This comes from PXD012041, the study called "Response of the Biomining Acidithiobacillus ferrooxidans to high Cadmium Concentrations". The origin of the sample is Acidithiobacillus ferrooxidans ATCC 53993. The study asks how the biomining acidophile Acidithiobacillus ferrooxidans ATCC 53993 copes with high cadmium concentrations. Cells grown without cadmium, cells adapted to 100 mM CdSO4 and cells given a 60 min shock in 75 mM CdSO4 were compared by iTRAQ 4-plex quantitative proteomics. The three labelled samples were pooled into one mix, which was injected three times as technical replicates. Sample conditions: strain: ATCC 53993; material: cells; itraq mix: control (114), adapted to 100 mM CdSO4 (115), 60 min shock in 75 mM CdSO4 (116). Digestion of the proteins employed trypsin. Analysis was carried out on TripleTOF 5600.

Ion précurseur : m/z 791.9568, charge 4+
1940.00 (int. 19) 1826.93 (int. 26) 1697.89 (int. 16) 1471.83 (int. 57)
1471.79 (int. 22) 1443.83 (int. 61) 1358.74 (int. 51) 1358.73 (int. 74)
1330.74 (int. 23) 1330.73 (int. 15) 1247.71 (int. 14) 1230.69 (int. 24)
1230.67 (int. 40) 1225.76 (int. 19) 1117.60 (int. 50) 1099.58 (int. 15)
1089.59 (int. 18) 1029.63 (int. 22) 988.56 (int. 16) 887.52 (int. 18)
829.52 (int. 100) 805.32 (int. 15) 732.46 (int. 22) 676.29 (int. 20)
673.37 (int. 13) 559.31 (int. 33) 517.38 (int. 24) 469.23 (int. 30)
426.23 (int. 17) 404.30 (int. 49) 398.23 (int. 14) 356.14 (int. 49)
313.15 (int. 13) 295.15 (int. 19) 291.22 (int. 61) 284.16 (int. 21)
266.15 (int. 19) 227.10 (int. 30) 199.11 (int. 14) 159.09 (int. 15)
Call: (itraq4)-RQPFTLTELQLPEELPVSLPSQLLK(itraq4) (0.99)
Formula: C140[13C]6H242N34[15N]2O41; Precursor mass error: -3.8 ppm; Backbone bonds with an ion: 16 of 24; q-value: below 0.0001; Protein's organism: Acidithiobacillus ferrooxidans; Neutral mass: 3163.798 Da
Annotation: 291.22 [y1], 313.15 [int PSQ], 356.14 [int PEE], 404.30 [y2], 426.23 [int LPSQ], 469.23 [int LPEE], 517.38 [y3], 559.31 [b8^2], 673.37 [b4], 732.46 [y5], 829.52 [y6], 887.52 [b6], 988.56 [b7], 1029.63 [y8], 1099.58 [b8-18], 1117.60 [b8], 1225.76 [y10], 1230.69 [b9], 1330.74 [a10], 1358.74 [b10], 1443.83 [a11], 1471.83 [b11], 1697.89 [b13], 1826.93 [b14]